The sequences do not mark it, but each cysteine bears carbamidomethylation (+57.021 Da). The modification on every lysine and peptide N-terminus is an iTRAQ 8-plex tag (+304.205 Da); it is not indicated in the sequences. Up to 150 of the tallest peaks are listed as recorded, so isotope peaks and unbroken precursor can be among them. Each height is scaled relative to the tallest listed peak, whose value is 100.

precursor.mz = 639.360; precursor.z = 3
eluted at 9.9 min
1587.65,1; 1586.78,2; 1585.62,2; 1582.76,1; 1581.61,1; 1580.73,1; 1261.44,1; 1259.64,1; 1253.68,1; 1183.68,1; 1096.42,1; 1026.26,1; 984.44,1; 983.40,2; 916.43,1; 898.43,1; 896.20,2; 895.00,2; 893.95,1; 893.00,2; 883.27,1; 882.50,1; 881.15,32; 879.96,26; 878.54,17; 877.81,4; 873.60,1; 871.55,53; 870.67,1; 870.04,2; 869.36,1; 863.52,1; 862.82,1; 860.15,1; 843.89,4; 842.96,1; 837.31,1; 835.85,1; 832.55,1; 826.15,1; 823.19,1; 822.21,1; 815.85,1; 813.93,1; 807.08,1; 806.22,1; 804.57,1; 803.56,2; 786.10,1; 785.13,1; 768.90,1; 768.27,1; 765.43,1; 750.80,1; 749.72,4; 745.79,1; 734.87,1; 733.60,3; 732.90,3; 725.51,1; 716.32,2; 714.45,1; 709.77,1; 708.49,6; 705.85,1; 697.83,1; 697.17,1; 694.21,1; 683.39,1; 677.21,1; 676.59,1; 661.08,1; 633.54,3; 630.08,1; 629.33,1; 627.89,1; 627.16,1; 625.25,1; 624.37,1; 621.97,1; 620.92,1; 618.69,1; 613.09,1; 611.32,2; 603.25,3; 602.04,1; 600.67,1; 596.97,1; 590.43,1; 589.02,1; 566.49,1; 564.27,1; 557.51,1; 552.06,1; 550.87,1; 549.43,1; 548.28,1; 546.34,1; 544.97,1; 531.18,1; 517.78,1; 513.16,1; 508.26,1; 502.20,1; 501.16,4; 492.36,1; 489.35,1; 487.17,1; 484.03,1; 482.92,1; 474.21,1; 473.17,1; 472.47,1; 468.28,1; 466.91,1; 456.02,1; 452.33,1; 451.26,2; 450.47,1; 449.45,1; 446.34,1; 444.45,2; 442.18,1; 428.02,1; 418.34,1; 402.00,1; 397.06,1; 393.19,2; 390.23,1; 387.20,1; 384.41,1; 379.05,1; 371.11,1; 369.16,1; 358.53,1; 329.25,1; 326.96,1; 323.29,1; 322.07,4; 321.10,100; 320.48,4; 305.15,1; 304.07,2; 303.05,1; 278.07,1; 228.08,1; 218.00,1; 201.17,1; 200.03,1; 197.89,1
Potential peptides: {"LANISISQQRPNDR": 0.98}
Modifications: only the fixed ones | Chemical formula: C73[13C]7H138N27[15N]O26 | Calculated monoisotopic mass: 1915.0542 Da | Backbone bonds with an ion: 5 of 13 | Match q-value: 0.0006 | Order not shown by the fragments: A2-N3, S5-R10, P11-D13
Peak assignments:
- 501.16: y4
- 502.20: y4 M+1
- 603.25: b3
- 633.54: p-H2O³⁺
- 708.49: b10²⁺
- 716.32: b4
- 749.72: y13²⁺
- 871.55: b13²⁺

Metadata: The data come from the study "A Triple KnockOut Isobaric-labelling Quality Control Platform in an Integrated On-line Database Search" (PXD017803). Sample origin: Saccharomyces cerevisiae. The study presents a quality control platform for isobaric-tag (TMTpro) quantification built on a Triple Knock-Out yeast digest standard, in which knockout channels reveal ratio compression from ion interference. Labelled standard digests are acquired with different acquisition methods to compare interference and instrument performance. Peptides were produced with trypsin as the protease. Dissociation method: CID. Expect fragment mass errors of up to 0.5 m/z.